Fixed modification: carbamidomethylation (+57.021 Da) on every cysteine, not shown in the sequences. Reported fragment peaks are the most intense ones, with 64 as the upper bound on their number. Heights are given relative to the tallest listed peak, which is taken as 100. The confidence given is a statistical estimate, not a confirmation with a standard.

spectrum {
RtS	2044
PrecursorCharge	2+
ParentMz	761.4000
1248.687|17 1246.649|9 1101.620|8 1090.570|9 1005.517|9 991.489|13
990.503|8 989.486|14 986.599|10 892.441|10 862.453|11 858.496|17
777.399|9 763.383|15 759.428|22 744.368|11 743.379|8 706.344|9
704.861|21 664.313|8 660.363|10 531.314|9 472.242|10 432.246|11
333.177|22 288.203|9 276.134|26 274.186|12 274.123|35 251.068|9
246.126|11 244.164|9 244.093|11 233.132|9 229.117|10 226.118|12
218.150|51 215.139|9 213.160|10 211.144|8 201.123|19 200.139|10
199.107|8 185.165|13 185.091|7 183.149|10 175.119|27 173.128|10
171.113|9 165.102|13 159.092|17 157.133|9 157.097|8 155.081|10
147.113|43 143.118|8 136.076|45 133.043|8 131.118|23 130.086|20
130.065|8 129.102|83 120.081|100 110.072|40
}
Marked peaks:
ion	m/z
imm F	120.081
y1-H2O	129.102
y2	218.150
y1	147.113
b2	274.123
y7	759.428
y3	333.177
y12^2	704.861
y1-NH3	130.086
y2-NH3	201.123
y11	1248.687
y8	858.496
b6	763.383
b8	991.489
y4	432.246
b7	862.453
a2	246.126
internal VE	229.117
y9	986.599
y2-H2O	200.139
y6	660.363
b9	1090.570
y5	531.314
b5	664.313
y10	1101.620
imm C(cam)	133.043
Call: ICFDKVVEVVDAK [0.99]
Mods: only the fixed ones; Calculated monoisotopic mass: 1520.7909 Da; Mass error: -3.6 ppm; Share of listed intensity explained: 55%; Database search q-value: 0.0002

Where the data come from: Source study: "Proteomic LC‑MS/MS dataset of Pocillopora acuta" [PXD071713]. Sample from Pocillopora acuta. For digestion, trypsin was used. These are HCD spectra acquired on Q Exactive HF.